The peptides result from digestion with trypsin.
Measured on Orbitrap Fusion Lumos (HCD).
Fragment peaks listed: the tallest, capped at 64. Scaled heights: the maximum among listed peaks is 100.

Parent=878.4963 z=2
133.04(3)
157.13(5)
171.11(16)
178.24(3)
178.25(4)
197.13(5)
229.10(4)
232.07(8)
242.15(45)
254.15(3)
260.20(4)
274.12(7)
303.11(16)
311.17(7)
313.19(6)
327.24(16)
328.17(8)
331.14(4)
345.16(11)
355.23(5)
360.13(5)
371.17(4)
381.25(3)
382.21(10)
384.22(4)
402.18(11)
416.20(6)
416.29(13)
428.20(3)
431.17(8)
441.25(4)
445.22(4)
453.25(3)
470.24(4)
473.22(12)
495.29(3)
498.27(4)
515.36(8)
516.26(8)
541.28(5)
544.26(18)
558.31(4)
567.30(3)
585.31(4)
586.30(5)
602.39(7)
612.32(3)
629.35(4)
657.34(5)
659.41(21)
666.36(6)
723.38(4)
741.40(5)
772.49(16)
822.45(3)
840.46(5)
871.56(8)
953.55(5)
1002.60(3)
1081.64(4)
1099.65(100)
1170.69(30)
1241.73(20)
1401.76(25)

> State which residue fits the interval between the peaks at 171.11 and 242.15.
Peak-to-peak difference 71.04; matches alanine (A), residue mass 71.04.

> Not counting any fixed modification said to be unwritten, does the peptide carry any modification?
Yes, report carbamidomethylation on C5.

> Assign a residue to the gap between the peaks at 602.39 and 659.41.
Taking the difference yields 57.02, in agreement with glycine (G), residue mass 57.02.

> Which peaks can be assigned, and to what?
y2 at 260.20 | y4 at 416.29 | y5 at 515.36 | y6 at 602.39 | y7 at 659.41 | y8 at 772.49 | y9 at 871.56 | y10 at 1002.60 | y11 at 1099.65 | y12 at 1170.69 | y13 at 1241.73 | y14 at 1401.76 | b2 at 171.11 | b3 at 242.15 | b4 at 355.23 | b6 at 586.30 | b7 at 657.34 | y11-H2O at 1081.64 | a4 at 327.24 | a6 at 558.31 | a7 at 629.35 | internal PM at 229.10 | internal C[Carbamidomethyl]A at 232.07 | internal IC[Carbamidomethyl] at 274.12 | internal C[Carbamidomethyl]AA at 303.11 | internal PMV at 328.17 | internal AIC[Carbamidomethyl] at 345.16 | internal AAPM at 371.17 | internal GAIC[Carbamidomethyl] at 402.18 | internal AIC[Carbamidomethyl]A at 416.20 | internal PMVL at 441.25 | internal PMVLG at 498.27 | internal PMVLGS at 585.31 | Imm-C(cam) at 133.04

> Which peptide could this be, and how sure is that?
LGAIC[Carbamidomethyl]AAPMVLGSVGVLK - 99%

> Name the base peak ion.
The peak at m/z 1099.65 is y11: the last 11 residues (PMVLGSVGVLK), charge 1+.